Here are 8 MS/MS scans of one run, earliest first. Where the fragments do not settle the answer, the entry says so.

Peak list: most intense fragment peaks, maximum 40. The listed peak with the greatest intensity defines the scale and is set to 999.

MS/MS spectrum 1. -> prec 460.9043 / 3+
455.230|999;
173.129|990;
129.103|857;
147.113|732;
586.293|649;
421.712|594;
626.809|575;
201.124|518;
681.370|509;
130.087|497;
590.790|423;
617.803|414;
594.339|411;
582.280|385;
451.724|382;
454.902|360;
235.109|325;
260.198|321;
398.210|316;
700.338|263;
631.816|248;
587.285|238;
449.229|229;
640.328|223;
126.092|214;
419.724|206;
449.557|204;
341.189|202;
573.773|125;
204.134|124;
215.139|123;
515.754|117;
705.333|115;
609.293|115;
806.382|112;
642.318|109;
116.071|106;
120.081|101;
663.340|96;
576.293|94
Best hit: no peptide assigned
Precursor neutral mass: 1379.691 Da

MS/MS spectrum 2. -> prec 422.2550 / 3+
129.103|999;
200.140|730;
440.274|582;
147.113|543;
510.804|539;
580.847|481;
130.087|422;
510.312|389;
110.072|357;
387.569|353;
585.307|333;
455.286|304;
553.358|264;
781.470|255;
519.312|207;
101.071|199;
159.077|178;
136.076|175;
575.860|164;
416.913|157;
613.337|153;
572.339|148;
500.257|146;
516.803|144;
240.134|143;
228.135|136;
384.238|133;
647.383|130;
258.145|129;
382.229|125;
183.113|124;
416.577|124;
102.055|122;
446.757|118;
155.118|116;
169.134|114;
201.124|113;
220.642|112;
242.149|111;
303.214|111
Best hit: NLQKEVIHRK
Confidence in the match: very high
Bond coverage: 9 of 9 | Precursor neutral mass: 1263.743 Da
Annotated peaks: 147.11: y1 | 303.21: y2 | 440.27: y3 | 220.64: y3^2 | 553.36: y4 | 781.47: y6 | 455.29: y7^2 | 519.31: y8^2 | 575.86: y9^2 | 384.24: y9^3 | 228.14: b2 | 613.34: b5 | 129.10: y1-18 | 130.09: y1-17 | 382.23: y6-18^2 | 510.31: y8-18^2 | 510.80: y8-17^2 | 200.14: a2 | 416.58: prec-17^3 | 240.13: int. KE-18 | 242.15: int. LQ | 258.15: int. KE | 101.07: immonium Q | 102.06: immonium E | 110.07: immonium H | 416.91: prec-17^3 13C

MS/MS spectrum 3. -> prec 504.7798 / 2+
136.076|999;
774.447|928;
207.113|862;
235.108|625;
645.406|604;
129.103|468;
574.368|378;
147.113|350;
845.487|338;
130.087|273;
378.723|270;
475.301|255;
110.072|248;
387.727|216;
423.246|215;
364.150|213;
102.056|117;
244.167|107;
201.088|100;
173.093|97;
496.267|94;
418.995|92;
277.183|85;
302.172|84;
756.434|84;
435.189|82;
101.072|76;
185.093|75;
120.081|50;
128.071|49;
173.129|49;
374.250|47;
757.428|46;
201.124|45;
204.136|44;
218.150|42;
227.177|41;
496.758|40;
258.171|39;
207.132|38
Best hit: YAEAVTRAK
Confidence in the match: very high
Bond coverage: 8 of 8 | Precursor neutral mass: 1007.545 Da
Annotated peaks: 147.11: y1 | 218.15: y2 | 374.25: y3 | 475.30: y4 | 574.37: y5 | 645.41: y6 | 774.45: y7 | 387.73: y7^2 | 845.49: y8 | 423.25: y8^2 | 235.11: b2 | 364.15: b3 | 435.19: b4 | 129.10: y1-18 | 130.09: y1-17 | 201.12: y2-17 | 756.43: y7-18 | 757.43: y7-17 | 378.72: y7-18^2 | 207.11: a2 | 496.27: prec-17^2 | 173.09: int. AE-28 | 201.09: int. AE | 102.06: immonium E | 136.08: immonium Y

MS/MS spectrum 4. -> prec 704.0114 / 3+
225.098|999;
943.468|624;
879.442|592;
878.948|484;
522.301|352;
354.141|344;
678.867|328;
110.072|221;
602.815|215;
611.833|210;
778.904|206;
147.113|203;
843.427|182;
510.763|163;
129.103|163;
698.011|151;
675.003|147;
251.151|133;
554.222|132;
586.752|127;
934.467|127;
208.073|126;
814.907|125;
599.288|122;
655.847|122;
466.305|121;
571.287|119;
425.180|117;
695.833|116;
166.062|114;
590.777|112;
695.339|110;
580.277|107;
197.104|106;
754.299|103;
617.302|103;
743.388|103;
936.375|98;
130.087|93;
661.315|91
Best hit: SHEAEAEPSEPRSAEVTRK
Confidence in the match: high
Bond coverage: 9 of 18 | Precursor neutral mass: 2109.012 Da
Annotated peaks: 147.11: y1 | 522.30: y9^2 | 678.87: y12^2 | 743.39: y13^2 | 778.90: y14^2 | 843.43: y15^2 | 878.95: y16^2 | 943.47: y17^2 | 675.00: y18^3 | 225.10: b2 | 354.14: b3 | 425.18: b4 | 554.22: b5 | 754.30: b7 | 129.10: y1-18 | 130.09: y1-17 | 934.47: y17-18^2 | 197.10: a2 | 698.01: prec-18^3 | 110.07: immonium H | 879.44: y16^2 13C

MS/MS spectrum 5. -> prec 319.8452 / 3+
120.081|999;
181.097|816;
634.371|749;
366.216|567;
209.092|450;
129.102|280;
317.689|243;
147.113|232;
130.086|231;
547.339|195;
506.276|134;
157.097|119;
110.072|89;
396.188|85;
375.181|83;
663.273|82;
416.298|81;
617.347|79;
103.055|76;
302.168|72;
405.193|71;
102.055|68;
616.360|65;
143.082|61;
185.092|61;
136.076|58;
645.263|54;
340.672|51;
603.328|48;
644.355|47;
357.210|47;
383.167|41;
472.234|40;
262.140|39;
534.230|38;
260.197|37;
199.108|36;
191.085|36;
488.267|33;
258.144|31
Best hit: EPPSMRLK
Confidence in the match: very high
Bond coverage: 6 of 7 | Precursor neutral mass: 956.514 Da
Annotated peaks: 147.11: y1 | 260.20: y2 | 416.30: y3 | 547.34: y4 | 634.37: y5 | 317.69: y5^2 | 366.22: y6^2 | 129.10: y1-18 | 130.09: y1-17 | 616.36: y5-18 | 617.35: y5-17 | 357.21: y6-18^2 | 209.09: b2-18 | 102.06: a1 | 199.11: a2 | 157.10: int. PS-28 | 185.09: int. PS | 375.18: int. SMR | 472.23: int. PSMR | 488.27: int. SMRL

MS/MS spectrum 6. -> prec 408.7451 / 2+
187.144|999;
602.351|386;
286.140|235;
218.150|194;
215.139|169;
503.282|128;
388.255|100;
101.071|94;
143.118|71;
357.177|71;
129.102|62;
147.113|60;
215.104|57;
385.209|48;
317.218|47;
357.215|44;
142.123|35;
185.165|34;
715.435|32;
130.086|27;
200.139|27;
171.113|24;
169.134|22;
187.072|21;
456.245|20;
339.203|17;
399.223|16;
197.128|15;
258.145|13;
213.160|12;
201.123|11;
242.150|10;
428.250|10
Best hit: TLVDAVAK
Confidence in the match: very high
Bond coverage: 7 of 7 | Precursor neutral mass: 815.476 Da
Annotated peaks: 147.11: y1 | 218.15: y2 | 317.22: y3 | 388.26: y4 | 503.28: y5 | 602.35: y6 | 715.44: y7 | 215.14: b2 | 129.10: y1-18 | 130.09: y1-17 | 200.14: y2-18 | 201.12: y2-17 | 197.13: b2-18 | 187.14: a2 | 143.12: int. AV-28 | 171.11: int. AV | 185.17: int. LV-28 | 187.07: int. DA | 213.16: int. LV | 215.10: int. VD | 242.15: int. AVA | 286.14: int. VDA | 357.18: int. DAVA | 385.21: int. VDAV | 399.22: int. LVDA

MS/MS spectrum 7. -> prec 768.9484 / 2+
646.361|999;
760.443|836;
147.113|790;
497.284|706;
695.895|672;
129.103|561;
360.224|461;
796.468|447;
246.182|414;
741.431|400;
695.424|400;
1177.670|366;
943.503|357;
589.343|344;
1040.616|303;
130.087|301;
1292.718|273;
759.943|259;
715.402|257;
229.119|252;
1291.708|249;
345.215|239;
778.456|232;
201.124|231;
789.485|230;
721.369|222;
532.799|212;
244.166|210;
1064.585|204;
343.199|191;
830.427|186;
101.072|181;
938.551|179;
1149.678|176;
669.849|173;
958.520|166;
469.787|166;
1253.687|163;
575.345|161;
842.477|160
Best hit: RKPDVVTPNGLNVK
Confidence in the match: very high
Bond coverage: 7 of 13 | Precursor neutral mass: 1535.882 Da
Annotated peaks: 147.11: y1 | 246.18: y2 | 360.22: y3 | 741.43: y7 | 842.48: y8 | 1040.62: y10 | 497.28: b4 | 695.42: b6 | 796.47: b7 | 1064.59: b10 | 532.80: b10^2 | 1177.67: b11 | 589.34: b11^2 | 1291.71: b12 | 646.36: b12^2 | 695.90: b13^2 | 129.10: y1-18 | 130.09: y1-17 | 343.20: y3-17 | 778.46: b7-18 | 1149.68: a11 | 759.94: prec-18^2 | 760.44: prec-17^2 | 201.12: int. VT | 1292.72: b12 13C

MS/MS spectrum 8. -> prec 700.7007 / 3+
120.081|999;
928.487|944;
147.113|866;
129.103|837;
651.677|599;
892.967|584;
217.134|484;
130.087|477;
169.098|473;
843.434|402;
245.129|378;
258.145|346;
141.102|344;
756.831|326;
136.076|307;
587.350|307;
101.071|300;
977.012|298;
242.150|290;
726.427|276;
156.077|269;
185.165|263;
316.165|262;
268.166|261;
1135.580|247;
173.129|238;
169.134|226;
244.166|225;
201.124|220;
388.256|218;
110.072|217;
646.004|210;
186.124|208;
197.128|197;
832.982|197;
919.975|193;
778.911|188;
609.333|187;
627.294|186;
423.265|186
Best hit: FPAVETRNNN(deam)QQLAQLQK
Confidence in the match: very low
Not ruled out: FPAVETRNNNQ(deam)QLAQLQK - very low; FPAVETRNN(deam)NQQLAQLQK - very low; FPAVETRN(deam)NNQQLAQLQK - very low
The fragments leave the site open.
Precursor neutral mass: 2099.080 Da
Annotated peaks under the best match: 147.11: y1 | 388.26: y3 | 587.35: y5 | 778.91: y13^2 | 843.43: y14^2 | 892.97: y15^2 | 928.49: y16^2 | 977.01: y17^2 | 651.68: y17^3 | 245.13: b2 | 316.17: b3 | 129.10: y1-18 | 130.09: y1-17 | 258.15: y2-17 | 919.98: y16-17^2 | 217.13: a2 | 141.10: int. PA-28 | 169.10: int. PA | 242.15: int. QL | 268.17: int. PAV | 101.07: immonium Q | 120.08: immonium F

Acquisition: The origin of the sample is Homo sapiens. Recorded for this sample: method: Q Exactive, LC-MS/MS. Proteolysis was carried out with trypsin. Fragmented by HCD.